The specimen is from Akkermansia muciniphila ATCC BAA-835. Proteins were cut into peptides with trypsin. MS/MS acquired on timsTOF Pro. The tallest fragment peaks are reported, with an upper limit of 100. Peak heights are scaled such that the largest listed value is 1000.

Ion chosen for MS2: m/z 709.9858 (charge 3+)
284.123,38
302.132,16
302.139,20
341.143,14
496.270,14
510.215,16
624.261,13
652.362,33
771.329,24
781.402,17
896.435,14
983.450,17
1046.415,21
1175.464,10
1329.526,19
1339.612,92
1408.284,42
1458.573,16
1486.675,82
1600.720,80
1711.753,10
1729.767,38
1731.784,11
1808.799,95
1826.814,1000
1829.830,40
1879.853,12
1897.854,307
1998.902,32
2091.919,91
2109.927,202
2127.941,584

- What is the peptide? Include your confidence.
  ETAPENFGRDDDEGVSYVK
Match probability: 99%

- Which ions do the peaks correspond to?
  284.123 = b(3)-H2O, 302.132 = b(3), 341.143 = internal PEN, 496.270 = y(4), 510.215 = b(5)-H2O, 624.261 = b(6)-H2O, 652.362 = y(6), 771.329 = b(7)-H2O, 781.402 = y(7), 896.435 = y(8), 1329.526 = b(12)-H2O, 1339.612 = y(12), 1458.573 = b(13)-H2O, 1486.675 = y(13), 1600.720 = y(14), 1711.753 = y(15)-H2O, 1729.767 = y(15), 1808.799 = y(16)-H2O, 1826.814 = y(16), 1879.853 = y(17)-H2O, 1897.854 = y(17), 1998.902 = y(18), 2127.941 = prec

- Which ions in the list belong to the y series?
  y4, y6, y7, y8, y12, y13, y14, y15, y16, y17 and y18.

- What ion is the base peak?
  m/z 1826.814, ion y(16), the last 16 residues (PENFGRDDDEGVSYVK), charge 1+.

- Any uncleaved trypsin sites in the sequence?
  1; cleavage was missed after R9.

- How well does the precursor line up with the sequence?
  Theoretical m/z 709.9870; mass error -1.7 ppm.